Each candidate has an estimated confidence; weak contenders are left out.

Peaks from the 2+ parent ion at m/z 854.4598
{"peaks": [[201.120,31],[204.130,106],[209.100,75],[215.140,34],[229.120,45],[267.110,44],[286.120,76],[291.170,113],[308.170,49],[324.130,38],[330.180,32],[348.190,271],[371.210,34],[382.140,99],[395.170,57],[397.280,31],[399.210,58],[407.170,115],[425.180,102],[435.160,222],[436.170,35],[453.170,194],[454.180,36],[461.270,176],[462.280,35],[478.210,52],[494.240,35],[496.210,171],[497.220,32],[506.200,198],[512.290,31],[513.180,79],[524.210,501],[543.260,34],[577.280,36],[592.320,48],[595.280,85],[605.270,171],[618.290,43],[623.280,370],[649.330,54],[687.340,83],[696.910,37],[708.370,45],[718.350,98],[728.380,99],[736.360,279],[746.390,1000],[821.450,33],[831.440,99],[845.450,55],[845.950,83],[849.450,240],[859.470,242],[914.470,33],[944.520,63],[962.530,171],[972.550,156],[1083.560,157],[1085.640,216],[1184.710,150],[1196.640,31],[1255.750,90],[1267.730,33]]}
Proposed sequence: EGEHAVLLLPGMLGSGK
Est. probability: 99%
Chemical formula: C75H126N20O23S | Calculated monoisotopic mass: 1706.9025 Da | Precursor error: +1.5 ppm | Matched intensity: 81% | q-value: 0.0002 | Protein's organism: Rattus norvegicus | Peptide ends: one end was not made by the enzyme | Order taken from the database: E1-E3, S15-K17
Fragment assignments:
| m/z | ion |
|---|---|
| 291.170 | y(3) |
| 348.190 | y(4) |
| 461.270 | y(5) |
| 592.320 | y(6) |
| 649.330 | y(7) |
| 746.390 | y(8) |
| 859.470 | y(9) |
| 972.550 | y(10) |
| 1085.640 | y(11) |
| 1184.710 | y(12) |
| 1255.750 | y(13) |
| 696.910 | y(14)^2 |
| 453.170 | b(4) |
| 524.210 | b(5) |
| 623.280 | b(6) |
| 736.360 | b(7) |
| 849.450 | b(8) |
| 962.530 | b(9) |
| 330.180 | y(4)-18 |
| 728.380 | y(8)-18 |
| 435.160 | b(4)-18 |
| 506.200 | b(5)-18 |
| 605.270 | b(6)-18 |
| 718.350 | b(7)-18 |
| 831.440 | b(8)-18 |
| 944.520 | b(9)-18 |
| 425.180 | a(4) |
| 595.280 | a(6) |
| 708.370 | a(7) |
| 821.450 | a(8) |
| 845.450 | precursor-18^2 |
| 845.950 | precursor-17^2 |
| 267.110 | internal-EH |
| 286.120 | internal-PGM |
| 308.170 | internal-HAV |
| 324.130 | internal-GEH |
| 395.170 | internal-GEHA |
| 397.280 | internal-AVLL |
| 399.210 | internal-LPGM |
| 543.260 | internal-PGMLGS |

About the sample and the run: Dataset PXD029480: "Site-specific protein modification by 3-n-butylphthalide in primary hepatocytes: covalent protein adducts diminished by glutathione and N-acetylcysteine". Sample: Rattus norvegicus. Digest: trypsin. Spectra were acquired on Q Exactive HF-X.